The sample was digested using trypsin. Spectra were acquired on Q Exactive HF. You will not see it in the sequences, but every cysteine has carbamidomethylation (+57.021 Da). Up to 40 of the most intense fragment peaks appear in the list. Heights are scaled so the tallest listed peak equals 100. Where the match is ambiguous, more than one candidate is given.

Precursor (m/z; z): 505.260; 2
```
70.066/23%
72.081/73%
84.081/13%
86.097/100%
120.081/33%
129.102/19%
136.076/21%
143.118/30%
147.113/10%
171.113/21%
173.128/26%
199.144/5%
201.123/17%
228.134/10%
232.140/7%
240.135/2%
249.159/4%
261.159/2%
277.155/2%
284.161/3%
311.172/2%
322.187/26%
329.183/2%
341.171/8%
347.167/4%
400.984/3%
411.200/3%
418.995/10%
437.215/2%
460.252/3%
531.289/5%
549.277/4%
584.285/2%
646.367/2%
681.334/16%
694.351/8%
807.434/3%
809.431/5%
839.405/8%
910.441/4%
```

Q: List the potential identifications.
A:
1) VAGTPFDFR (0.99)

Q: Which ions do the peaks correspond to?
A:
mz,ion
322.19,y2
437.22,y3
584.29,y4
681.33,y5
341.17,y5²⁺
839.41,y7
910.44,y8
171.11,b2
228.13,b3
329.18,b4
411.20,y7-H2O²⁺
311.17,b4-H2O
143.12,a2
70.07,P immonium
72.08,V immonium
120.08,F immonium

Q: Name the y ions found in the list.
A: y2, y3, y4, y5, y7 and y8.

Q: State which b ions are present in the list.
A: b2, b3 and b4.

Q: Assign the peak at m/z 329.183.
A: What appears at m/z 329.183 is b4, namely the first 4 residues (VAGT), charge 1+.